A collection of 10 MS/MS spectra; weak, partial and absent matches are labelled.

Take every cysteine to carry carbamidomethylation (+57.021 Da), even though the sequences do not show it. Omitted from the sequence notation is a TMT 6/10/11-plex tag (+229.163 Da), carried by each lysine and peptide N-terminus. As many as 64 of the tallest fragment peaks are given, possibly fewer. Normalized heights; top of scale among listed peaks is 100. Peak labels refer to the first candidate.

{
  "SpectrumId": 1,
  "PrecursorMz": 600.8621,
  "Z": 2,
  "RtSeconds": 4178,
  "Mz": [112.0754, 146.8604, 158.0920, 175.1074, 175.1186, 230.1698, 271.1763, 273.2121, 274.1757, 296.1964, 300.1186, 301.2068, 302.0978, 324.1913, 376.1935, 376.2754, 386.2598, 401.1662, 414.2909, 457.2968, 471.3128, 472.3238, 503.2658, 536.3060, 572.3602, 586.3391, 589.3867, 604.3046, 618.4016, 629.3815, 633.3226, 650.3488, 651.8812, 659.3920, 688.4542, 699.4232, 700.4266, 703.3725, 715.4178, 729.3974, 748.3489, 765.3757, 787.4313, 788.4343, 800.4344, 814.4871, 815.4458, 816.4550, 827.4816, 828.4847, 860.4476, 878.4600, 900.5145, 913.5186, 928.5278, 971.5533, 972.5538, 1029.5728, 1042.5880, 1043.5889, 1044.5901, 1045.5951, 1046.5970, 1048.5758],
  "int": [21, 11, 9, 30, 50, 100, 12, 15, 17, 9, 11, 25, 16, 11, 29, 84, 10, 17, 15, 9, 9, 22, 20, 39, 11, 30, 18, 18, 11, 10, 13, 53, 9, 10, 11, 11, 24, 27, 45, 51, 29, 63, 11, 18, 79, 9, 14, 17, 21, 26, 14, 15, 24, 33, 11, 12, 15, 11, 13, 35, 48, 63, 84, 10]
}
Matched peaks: y1+ +R at 175.1186; y4+ +ALL at 472.3238; y7+ +GEE at 787.4313; y8+ +L at 900.5145; b1+ +A at 301.2068; b2+ +L at 414.2909; b3+ +G at 471.3128; b5+ +EE at 729.3974; b6+ +A at 800.4344; b7+ +L at 913.5186; y1-NH3+ at 158.0920; y2-NH3+ at 271.1763; a1+ at 273.2121; tag ion at 230.1698
Likeliest peptide: ALGEEALLR
Assignment confidence: 95%
Precursor error: +1.6 ppm
Backbone bonds with an ion: 7 of 8
Observed mass: 1199.710 Da

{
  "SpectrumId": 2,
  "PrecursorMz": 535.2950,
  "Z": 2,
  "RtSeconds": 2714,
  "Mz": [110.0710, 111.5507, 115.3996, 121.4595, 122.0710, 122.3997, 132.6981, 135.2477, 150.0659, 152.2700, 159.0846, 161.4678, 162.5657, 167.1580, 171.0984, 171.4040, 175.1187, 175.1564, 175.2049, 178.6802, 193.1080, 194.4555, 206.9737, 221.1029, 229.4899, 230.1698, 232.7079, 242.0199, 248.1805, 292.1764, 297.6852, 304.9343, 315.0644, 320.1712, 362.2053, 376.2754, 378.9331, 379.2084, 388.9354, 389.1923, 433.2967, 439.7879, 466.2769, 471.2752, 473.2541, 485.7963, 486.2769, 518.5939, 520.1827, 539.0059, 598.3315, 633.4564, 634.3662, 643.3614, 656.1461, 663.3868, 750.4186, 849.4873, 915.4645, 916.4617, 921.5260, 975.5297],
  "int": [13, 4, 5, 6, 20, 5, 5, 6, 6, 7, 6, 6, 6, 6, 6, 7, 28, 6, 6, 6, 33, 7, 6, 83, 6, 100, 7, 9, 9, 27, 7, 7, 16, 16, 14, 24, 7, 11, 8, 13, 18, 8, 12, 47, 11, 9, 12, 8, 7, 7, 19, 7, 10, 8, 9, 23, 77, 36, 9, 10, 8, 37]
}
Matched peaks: no ion series assigned
Likeliest peptide: unidentified
Observed mass: 1068.575 Da

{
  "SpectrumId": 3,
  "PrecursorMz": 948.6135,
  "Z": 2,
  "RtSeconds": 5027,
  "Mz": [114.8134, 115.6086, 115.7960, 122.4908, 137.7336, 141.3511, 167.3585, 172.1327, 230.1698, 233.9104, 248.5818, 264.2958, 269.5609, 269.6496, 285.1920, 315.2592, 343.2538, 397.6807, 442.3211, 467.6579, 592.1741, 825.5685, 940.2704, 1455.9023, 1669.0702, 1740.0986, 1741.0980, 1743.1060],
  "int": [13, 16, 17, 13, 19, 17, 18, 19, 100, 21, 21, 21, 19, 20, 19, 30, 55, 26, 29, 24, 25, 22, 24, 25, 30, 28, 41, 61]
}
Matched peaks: no ion series assigned
Likeliest peptide: no reliable match
Observed mass: 1895.212 Da

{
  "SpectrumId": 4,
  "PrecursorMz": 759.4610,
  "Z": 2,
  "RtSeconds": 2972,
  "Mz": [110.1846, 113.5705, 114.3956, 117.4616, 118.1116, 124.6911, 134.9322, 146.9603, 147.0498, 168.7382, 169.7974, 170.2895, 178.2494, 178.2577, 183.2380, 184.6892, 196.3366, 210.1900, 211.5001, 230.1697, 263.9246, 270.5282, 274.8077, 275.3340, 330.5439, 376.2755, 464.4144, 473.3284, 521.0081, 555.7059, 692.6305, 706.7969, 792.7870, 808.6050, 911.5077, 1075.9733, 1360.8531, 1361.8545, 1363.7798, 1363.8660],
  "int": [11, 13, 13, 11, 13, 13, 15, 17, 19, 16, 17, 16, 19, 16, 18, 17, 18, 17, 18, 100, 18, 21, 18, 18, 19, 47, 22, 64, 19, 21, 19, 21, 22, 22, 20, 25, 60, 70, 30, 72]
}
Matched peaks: no ion series assigned
Likeliest peptide: unidentified
Observed mass: 1516.907 Da

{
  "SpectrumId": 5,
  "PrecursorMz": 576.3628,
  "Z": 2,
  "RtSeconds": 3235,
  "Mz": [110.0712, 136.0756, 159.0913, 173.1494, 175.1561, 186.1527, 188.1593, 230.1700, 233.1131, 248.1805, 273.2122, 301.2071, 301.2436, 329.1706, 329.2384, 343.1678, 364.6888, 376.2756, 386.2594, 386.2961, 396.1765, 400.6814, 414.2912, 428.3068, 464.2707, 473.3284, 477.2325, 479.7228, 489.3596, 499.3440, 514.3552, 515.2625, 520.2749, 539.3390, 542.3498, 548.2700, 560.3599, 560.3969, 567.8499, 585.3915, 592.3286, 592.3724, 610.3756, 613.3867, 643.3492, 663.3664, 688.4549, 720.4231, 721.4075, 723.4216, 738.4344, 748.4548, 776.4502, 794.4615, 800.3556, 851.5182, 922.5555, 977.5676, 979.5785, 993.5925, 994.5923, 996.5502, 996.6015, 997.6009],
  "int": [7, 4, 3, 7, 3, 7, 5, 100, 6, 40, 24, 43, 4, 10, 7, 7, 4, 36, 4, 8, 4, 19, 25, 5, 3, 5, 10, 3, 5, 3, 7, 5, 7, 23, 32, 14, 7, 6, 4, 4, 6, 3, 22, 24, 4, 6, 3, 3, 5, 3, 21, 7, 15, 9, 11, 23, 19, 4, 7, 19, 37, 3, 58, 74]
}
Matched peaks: y1+ +K at 376.2756; y2+ +Y at 539.3390; y3+ +A at 610.3756; y6+ +VAA at 851.5182; b1+ +A at 301.2071; b4+ +VAA at 542.3498; b5+ +A at 613.3867; b6+ +Y at 776.4502; y3-H2O+ at 592.3724; a1+ at 273.2122; a4+ at 514.3552; a5+ at 585.3915; a6+ at 748.4548; prec-NH3++ at 567.8499; imm Y at 136.0756; tag ion at 230.1700
Likeliest peptide: AVAAAYK
Assignment confidence: 70%
Observed mass: 1150.711 Da

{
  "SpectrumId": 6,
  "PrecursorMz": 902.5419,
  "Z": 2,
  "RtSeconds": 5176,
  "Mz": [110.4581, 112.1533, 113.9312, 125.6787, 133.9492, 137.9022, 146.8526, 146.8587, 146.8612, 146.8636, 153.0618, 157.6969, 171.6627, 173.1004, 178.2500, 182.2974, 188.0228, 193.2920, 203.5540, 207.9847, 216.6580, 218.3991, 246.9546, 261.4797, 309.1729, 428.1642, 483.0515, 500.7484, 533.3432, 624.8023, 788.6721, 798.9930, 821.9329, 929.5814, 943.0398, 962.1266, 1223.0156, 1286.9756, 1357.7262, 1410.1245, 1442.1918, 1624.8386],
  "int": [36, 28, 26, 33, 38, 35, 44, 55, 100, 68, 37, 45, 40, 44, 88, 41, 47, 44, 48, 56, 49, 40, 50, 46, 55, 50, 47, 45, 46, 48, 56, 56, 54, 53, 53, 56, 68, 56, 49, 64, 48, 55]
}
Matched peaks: no ion series assigned
Likeliest peptide: unidentified
Observed mass: 1803.069 Da

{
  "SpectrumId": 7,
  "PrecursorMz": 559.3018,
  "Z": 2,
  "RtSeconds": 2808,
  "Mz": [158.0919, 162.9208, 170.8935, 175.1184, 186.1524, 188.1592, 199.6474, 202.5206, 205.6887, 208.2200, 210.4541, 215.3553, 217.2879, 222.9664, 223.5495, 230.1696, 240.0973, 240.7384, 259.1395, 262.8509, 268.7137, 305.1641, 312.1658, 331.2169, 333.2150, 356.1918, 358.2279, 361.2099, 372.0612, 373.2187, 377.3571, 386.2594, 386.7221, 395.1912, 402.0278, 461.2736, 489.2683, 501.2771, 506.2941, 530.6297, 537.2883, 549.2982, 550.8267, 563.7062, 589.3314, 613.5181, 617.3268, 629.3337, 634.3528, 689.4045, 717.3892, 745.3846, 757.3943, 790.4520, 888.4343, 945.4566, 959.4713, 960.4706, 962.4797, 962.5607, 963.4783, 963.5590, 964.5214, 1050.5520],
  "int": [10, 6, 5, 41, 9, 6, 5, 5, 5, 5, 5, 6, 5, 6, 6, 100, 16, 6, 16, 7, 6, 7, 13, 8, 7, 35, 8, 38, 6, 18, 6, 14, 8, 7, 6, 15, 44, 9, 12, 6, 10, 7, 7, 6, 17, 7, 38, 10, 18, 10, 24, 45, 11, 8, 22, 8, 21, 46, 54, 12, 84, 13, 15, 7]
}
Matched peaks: y1+ +R at 175.1184; y3+ +PT at 373.2187; y4+ +Q at 501.2771; y5+ +Q at 629.3337; y6+ +Q at 757.3943; b1+ +M at 361.2099; b2+ +Q at 489.2683; b3+ +Q at 617.3268; b4+ +Q at 745.3846; y1-NH3+ at 158.0919; y2-NH3+ at 259.1395; y3-NH3+ at 356.1918; a1+ at 333.2150; a2+ at 461.2736; a3+ at 589.3314; a4+ at 717.3892; tag ion at 230.1696
Likeliest peptide: MQQQPTR
Assignment confidence: 85%
Precursor error: -2.0 ppm
Backbone bonds with an ion: 5 of 6
Observed mass: 1116.589 Da

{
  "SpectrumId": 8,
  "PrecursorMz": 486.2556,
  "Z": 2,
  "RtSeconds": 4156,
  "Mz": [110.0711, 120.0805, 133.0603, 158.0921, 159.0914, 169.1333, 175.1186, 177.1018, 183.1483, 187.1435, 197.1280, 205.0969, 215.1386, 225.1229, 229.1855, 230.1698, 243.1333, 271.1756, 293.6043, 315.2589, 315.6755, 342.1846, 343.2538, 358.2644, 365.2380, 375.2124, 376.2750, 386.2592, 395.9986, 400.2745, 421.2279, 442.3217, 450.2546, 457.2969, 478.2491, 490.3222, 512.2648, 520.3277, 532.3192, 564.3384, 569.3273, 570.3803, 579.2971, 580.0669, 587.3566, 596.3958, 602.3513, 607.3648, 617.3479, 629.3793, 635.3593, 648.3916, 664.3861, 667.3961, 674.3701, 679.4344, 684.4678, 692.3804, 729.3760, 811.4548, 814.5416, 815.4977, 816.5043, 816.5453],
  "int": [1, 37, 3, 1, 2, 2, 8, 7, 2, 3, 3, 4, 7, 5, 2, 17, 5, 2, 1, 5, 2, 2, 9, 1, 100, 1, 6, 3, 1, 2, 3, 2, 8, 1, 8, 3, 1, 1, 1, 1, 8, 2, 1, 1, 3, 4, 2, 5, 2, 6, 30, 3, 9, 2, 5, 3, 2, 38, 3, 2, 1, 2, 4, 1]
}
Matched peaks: no ion series assigned
Likeliest peptide: no peptide assigned
Observed mass: 970.497 Da

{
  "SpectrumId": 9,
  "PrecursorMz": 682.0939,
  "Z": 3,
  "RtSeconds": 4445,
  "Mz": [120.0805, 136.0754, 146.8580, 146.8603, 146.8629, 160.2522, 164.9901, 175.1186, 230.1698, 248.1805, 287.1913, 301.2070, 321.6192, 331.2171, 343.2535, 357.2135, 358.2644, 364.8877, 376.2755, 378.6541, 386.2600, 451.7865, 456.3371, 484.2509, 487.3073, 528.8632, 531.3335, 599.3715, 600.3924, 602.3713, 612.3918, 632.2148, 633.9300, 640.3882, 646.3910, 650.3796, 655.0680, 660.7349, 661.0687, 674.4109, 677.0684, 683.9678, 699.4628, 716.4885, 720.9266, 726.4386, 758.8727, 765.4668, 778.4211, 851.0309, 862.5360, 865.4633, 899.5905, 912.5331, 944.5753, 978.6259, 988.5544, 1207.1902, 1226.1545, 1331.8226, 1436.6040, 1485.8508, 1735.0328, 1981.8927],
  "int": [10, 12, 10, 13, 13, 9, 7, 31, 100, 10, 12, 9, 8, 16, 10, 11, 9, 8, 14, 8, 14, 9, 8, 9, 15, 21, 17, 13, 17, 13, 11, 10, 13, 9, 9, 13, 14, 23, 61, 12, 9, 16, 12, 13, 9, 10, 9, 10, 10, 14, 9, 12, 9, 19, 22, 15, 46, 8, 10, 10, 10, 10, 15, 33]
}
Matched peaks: y1+ +R at 175.1186; y7+ at 778.4211; y9+ +PI at 988.5544; b1+ +G at 287.1913; b2+ +V at 386.2600; b3+ +T at 487.3073; b4+ +I at 600.3924; b5+ +V at 699.4628; b6++ +K at 528.8632; b8++ +PI at 633.9300; a2+ at 358.2644; imm Y at 136.0754; tag ion at 230.1698
Likeliest peptide: GVTIVKPIVYGNVAR
Assignment confidence: 95%
Precursor error: -0.6 ppm
Backbone bonds with an ion: 8 of 14
Observed mass: 2043.260 Da

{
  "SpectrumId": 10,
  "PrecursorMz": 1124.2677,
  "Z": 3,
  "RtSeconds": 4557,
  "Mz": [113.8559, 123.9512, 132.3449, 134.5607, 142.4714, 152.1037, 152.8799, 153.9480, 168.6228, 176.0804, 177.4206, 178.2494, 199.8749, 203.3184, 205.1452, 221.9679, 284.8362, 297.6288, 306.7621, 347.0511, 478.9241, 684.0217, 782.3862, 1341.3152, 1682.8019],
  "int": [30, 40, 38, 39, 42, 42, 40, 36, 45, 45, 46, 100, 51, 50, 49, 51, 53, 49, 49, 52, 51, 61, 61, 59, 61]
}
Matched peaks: no ion series assigned
Likeliest peptide: not identified
Observed mass: 3369.781 Da

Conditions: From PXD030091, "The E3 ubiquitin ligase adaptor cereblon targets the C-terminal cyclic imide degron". Species in the dataset: Homo sapiens and Bos taurus. The enzyme used for digestion was trypsin. How were the spectra acquired? On Orbitrap Fusion Lumos, using HCD.